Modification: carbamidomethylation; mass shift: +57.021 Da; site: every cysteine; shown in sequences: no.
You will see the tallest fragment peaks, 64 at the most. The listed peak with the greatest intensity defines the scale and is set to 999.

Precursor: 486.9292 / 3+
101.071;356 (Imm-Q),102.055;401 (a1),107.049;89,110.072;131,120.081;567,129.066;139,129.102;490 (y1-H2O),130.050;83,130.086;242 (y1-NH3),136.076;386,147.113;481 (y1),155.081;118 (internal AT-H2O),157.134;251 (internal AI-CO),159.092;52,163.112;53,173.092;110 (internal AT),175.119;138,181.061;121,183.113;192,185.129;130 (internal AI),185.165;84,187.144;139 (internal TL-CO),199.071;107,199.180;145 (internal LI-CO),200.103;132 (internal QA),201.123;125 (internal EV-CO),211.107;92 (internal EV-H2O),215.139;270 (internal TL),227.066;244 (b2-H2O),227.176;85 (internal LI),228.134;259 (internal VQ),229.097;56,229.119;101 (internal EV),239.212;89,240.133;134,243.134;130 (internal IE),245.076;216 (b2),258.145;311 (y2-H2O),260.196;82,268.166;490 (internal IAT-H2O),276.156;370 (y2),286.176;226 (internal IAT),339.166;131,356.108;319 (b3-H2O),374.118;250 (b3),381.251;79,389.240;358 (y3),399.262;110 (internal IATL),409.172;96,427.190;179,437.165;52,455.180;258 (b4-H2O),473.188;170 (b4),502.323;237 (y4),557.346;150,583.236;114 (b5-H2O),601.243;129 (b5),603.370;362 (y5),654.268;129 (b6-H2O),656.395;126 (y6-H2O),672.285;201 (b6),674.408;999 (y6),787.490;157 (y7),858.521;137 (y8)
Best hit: EDEVQAIATLIEK
Match confidence: 99%
Elemental formula: C63H107N15O24; Monoisotopic mass: 1457.7613 Da; Share of listed intensity explained: 76%; Precursor neutral mass: 1457.766 Da; Residues whose order the peaks leave open: E1-D2

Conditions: Sampled organism(s): Homo sapiens. The protease used was trypsin. Fragmentation = HCD.